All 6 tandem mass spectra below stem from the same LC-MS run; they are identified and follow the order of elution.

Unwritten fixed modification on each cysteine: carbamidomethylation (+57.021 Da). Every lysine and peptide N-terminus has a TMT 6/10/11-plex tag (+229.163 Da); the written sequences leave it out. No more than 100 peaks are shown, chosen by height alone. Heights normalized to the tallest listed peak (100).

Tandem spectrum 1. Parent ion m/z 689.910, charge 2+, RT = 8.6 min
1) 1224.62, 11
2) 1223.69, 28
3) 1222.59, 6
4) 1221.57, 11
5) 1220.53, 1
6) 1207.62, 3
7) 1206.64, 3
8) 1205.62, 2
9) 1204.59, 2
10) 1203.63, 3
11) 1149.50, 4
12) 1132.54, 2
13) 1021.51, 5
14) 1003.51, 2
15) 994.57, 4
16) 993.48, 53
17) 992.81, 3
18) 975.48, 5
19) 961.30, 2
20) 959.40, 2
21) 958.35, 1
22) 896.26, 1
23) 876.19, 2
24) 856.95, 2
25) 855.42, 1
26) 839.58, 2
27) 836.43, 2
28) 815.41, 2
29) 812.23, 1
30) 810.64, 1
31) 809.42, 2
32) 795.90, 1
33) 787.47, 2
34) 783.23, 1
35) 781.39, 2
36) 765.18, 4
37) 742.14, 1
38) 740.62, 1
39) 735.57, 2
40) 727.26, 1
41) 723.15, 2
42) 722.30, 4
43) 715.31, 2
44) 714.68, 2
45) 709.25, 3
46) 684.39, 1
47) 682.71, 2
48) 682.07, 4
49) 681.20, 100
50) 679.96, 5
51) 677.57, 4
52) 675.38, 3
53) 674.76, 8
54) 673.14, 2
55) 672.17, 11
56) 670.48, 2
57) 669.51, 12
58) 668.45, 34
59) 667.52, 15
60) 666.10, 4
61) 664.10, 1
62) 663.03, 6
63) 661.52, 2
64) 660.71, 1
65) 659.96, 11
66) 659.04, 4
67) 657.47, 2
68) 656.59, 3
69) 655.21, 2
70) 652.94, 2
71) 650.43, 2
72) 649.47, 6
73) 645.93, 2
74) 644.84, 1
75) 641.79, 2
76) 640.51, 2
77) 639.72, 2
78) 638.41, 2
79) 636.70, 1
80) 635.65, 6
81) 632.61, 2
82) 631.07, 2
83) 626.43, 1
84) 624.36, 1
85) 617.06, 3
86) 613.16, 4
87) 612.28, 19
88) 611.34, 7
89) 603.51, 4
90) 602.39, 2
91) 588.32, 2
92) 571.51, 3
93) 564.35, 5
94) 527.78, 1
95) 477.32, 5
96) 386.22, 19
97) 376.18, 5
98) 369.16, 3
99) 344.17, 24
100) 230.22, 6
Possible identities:
1) RPSSSASTK - high
Elemental formula: C52[13C]8H105N15[15N]2O19
Matched intensity: 35%
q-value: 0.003
Ions assigned:
376.18,y1
386.22,b1
477.32,y2
564.35,y3
681.20,prec-H2O(2+)
722.30,y5
723.15,y5 13C
809.42,y6
815.41,b6
993.48,y8
994.57,y8 13C
1003.51,b8

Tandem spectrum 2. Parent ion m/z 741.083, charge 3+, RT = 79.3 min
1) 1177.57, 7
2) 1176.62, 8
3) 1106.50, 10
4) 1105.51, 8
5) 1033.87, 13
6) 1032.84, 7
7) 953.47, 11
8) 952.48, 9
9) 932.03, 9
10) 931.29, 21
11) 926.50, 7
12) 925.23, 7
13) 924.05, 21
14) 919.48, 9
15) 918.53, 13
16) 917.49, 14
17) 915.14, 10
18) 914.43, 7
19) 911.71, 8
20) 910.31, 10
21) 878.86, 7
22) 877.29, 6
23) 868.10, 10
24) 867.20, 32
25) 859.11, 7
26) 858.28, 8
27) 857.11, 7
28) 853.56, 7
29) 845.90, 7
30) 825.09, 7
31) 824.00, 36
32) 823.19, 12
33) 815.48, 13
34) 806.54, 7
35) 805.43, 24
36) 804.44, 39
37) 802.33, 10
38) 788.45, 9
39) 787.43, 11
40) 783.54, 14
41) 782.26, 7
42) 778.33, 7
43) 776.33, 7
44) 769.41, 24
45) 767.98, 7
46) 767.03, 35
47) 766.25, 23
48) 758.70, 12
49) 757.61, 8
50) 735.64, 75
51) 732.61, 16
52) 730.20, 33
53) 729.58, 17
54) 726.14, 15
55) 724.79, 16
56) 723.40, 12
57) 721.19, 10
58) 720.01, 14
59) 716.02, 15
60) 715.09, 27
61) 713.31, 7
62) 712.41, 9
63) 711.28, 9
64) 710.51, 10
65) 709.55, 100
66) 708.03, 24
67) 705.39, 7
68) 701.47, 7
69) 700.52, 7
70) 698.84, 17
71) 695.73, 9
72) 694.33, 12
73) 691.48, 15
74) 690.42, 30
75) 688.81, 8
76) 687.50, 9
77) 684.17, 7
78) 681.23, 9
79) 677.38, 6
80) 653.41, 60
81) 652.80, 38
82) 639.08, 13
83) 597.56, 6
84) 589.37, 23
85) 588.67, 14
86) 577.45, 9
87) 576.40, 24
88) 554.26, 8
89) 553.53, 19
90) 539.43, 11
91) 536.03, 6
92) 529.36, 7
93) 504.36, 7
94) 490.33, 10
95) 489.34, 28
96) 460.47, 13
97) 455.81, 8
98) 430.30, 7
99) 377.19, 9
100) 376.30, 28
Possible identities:
1) REQFESVAQLNNSLK - high
Elemental formula: C91[13C]8H163N25[15N]2O30
Matched intensity: 31%
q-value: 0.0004
Ions assigned:
376.30,y1
377.19,y1 13C
460.47,b5(2+)
489.34,y2
490.33,y2 13C
553.53,b7(2+)
576.40,y3
577.45,y3 13C
652.80,b9(2+)
690.42,y4
691.48,y4 13C
709.55,b10(2+)
787.43,y5-NH3
804.44,y5
805.43,y5 13C
867.20,b13(2+)
914.43,b14-H2O(2+)
917.49,y6
1105.51,b7
1176.62,b8
1177.57,b8 13C

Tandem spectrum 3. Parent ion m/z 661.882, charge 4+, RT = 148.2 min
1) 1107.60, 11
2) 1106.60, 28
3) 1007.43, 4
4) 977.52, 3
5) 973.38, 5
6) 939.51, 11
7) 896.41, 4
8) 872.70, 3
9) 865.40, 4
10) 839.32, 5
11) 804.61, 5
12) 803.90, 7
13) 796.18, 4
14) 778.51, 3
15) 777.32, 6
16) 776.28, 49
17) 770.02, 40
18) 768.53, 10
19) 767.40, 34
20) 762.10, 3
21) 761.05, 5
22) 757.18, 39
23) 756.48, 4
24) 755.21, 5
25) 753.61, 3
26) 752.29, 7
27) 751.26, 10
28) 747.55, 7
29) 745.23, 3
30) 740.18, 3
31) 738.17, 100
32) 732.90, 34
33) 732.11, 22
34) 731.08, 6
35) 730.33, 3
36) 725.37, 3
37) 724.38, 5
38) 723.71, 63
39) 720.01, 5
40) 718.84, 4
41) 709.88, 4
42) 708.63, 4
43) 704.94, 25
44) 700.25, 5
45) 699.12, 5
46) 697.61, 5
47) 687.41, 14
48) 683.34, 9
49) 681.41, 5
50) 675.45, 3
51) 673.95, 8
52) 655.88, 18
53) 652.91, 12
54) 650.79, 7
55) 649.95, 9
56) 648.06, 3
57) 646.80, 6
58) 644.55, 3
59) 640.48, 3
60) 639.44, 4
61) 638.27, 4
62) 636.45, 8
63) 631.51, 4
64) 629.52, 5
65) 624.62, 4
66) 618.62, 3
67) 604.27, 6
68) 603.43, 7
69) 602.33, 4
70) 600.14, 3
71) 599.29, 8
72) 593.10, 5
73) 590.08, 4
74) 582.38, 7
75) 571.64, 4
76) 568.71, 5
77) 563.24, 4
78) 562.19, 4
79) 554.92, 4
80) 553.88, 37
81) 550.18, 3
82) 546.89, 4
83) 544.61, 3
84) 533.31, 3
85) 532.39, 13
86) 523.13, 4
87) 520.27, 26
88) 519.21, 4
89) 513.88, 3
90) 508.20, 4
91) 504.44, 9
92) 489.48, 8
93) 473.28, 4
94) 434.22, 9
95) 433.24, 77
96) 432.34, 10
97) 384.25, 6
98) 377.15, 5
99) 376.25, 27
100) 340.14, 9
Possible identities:
1) QLQPAPLEPLGSPDAGLGAAVGK - high
Elemental formula: C113[13C]8H200N28[15N]2O35
Matched intensity: 33%
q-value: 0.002
Ions assigned:
376.25,y1
377.15,y1 13C
433.24,y2
434.22,y2 13C
532.39,y3
533.31,y3 13C
553.88,b8(2+)
599.29,b3
600.14,b3 13C
603.43,y4
636.45,y12(2+)
655.88,y13-H2O(2+)
687.41,b11(2+)
767.40,b5
768.53,b5 13C
770.02,y15(2+)
939.51,y18(2+)
977.52,b7
1106.60,b8 or b21(2+)

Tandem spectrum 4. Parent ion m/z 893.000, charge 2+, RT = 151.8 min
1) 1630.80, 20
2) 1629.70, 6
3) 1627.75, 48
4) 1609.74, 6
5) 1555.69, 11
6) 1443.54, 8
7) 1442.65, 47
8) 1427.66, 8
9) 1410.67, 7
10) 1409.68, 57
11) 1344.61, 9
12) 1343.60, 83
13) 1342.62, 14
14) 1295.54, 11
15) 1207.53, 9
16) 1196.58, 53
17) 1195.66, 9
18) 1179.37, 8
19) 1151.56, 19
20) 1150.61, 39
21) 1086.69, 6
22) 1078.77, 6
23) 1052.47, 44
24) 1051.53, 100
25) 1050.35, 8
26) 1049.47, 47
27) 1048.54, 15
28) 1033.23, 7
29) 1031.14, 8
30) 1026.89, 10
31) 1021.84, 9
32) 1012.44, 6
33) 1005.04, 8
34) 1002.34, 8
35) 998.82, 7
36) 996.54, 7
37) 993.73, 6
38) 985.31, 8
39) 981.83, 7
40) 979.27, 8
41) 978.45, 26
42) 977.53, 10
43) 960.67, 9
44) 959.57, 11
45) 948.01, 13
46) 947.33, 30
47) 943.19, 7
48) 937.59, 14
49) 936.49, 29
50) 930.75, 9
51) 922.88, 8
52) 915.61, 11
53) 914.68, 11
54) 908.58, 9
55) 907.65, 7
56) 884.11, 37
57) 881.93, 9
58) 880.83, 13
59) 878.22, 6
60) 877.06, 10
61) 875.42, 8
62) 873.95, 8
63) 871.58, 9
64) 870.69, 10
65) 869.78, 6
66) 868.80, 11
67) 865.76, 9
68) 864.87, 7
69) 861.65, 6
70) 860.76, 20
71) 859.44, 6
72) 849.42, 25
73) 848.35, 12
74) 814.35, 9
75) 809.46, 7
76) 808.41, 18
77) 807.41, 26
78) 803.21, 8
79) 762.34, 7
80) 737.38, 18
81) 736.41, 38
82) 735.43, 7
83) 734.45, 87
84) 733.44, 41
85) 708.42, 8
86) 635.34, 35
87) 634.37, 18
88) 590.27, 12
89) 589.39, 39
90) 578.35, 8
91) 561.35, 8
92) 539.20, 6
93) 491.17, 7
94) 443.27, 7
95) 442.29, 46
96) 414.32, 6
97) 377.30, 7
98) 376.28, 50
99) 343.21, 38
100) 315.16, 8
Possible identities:
1) LVFFAEDVGSNK at M+1 - fairly high
2) LPHMVEWWTK - very low
More than one sequence is compatible with the scan.
Elemental formula: C77[13C]8H132N16[15N]2O23
Matched intensity: 38%
Ions assigned (first sequence):
315.16,a1
343.21,b1
376.28,y1
377.30,y1 13C
414.32,a2
442.29,b2
443.27,b2 13C
561.35,a3
589.39,b3
590.27,b3 13C
634.37,y4
708.42,a4
733.44,y5
736.41,b4
737.38,b4 13C
807.41,b5
848.35,y6
936.49,b6
937.59,b6 13C
977.53,y7
1048.54,y8
1051.53,b7
1052.47,b7 13C
1150.61,b8
1151.56,b8 13C
1195.66,y9
1207.53,b9
1342.62,y10

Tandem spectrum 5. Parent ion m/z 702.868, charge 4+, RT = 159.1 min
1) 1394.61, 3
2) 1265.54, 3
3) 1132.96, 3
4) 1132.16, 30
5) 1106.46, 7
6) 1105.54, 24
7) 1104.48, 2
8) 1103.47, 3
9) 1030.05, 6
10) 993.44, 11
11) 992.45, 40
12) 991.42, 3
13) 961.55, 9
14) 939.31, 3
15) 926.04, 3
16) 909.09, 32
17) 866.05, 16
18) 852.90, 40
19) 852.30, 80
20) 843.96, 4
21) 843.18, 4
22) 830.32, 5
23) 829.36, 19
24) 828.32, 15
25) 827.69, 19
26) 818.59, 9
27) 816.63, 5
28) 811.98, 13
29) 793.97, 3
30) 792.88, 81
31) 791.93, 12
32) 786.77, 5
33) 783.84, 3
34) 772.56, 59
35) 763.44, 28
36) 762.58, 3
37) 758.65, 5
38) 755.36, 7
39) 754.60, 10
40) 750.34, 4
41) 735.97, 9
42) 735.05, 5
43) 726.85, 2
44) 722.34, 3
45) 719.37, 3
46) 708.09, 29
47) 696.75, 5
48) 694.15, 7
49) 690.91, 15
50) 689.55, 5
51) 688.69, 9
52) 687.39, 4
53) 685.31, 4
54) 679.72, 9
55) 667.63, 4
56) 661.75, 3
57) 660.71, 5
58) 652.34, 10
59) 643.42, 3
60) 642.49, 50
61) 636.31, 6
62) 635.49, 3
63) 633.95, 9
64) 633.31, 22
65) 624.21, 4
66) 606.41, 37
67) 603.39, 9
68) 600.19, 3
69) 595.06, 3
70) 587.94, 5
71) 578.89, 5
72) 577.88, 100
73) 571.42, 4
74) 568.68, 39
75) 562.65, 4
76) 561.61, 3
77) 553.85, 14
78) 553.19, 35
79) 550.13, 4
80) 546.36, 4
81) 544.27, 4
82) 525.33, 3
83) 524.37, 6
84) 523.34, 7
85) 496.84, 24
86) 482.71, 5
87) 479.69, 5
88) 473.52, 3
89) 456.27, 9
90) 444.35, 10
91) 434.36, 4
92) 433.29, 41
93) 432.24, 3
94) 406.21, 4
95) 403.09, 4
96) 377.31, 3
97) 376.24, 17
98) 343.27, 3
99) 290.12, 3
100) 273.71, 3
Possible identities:
1) IIDGGSGYLCEMEPVAHFGLGK - high
Elemental formula: C120[13C]8H200N28[15N]2O36S2
Matched intensity: 63%
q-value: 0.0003
Ions assigned:
343.27,b1
376.24,y1
377.31,y1 13C
433.29,y2
434.36,y2 13C
444.35,y6(2+)
456.27,b2
496.84,b8(2+)
546.36,y3
568.68,y13(3+)
571.42,b3
577.88,y9(2+)
603.39,y4
606.41,y14(3+)
633.31,b10(2+) or y10-H2O(2+)
642.49,y10(2+)
679.72,y16(3+)
685.31,b5
708.09,y11(2+)
750.34,y5
754.60,b12-H2O(2+)
763.44,b12(2+) or y12-H2O(2+)
772.56,y12(2+)
827.69,b13(2+)
829.36,b7
830.32,b7 13C
852.30,y13(2+)
909.09,y14(2+)
926.04,b15(2+)
961.55,b16(2+)
992.45,b8
993.44,b8 13C
1030.05,b17(2+)
1103.47,b18(2+)
1105.54,b9
1106.46,b9 13C
1132.16,b19(2+)
1265.54,b10
1394.61,b11

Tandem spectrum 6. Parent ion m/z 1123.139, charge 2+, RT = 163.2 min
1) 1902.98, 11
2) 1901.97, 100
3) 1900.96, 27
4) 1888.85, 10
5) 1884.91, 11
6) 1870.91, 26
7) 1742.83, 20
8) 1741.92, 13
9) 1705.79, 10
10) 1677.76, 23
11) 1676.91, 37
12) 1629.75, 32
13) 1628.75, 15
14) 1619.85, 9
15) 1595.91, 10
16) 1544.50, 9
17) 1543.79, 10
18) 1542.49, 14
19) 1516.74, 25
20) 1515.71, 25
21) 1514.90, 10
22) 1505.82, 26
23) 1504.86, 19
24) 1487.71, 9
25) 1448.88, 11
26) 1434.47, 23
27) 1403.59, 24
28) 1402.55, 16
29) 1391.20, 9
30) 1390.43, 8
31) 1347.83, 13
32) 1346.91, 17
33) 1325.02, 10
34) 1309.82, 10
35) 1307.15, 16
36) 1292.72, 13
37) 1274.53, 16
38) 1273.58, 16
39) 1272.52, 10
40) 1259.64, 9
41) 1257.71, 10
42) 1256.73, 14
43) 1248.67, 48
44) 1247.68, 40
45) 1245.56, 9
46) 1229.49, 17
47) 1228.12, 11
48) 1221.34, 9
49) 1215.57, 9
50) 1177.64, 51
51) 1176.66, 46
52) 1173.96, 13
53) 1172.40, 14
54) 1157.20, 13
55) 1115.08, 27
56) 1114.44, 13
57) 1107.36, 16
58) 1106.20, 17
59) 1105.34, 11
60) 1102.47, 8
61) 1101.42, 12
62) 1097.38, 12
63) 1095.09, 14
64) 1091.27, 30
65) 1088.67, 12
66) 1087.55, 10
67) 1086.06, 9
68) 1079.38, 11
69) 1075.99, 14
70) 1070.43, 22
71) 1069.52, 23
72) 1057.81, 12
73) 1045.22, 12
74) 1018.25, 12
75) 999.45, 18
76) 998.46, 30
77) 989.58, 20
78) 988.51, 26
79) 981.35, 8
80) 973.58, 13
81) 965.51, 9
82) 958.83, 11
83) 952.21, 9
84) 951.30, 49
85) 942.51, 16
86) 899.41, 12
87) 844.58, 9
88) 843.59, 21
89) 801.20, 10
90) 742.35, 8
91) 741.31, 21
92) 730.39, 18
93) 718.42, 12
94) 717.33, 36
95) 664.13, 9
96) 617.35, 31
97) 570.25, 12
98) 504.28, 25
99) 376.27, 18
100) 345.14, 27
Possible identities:
1) DPQGNGTVAGFELLLQK - high
Elemental formula: C95[13C]8H167N23[15N]2O30
Matched intensity: 34%
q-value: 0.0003
Ions assigned:
345.14,b1
376.27,y1
504.28,y2
570.25,b3
617.35,y3
730.39,y4
741.31,b5
742.35,b5 13C
843.59,y5
844.58,y5 13C
899.41,b7
951.30,y16(2+)
981.35,b8-NH3
998.46,b8
999.45,b8 13C
1069.52,b9
1176.66,y8
1245.56,a11
1247.68,y9
1273.58,b11
1346.91,y10
1347.83,y10 13C
1402.55,b12
1504.86,y12
1515.71,b13
1516.74,b13 13C
1628.75,b14
1741.92,b15
1900.96,y16

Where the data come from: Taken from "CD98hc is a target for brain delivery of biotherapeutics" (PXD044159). The sample was taken from Homo sapiens. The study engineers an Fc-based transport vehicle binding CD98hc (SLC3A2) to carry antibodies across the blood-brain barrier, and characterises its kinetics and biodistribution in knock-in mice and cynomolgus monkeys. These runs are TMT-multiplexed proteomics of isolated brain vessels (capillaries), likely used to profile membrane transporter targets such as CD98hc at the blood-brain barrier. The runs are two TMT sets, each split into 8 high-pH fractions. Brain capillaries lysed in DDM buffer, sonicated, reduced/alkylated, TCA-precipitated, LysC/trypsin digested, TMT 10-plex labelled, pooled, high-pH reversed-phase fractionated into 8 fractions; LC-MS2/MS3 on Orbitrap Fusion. Peptides were produced with trypsin as the protease. The spectra come from Orbitrap Fusion, and fragmentation was by CID. The fragment scans are low resolution (about ±0.5 m/z).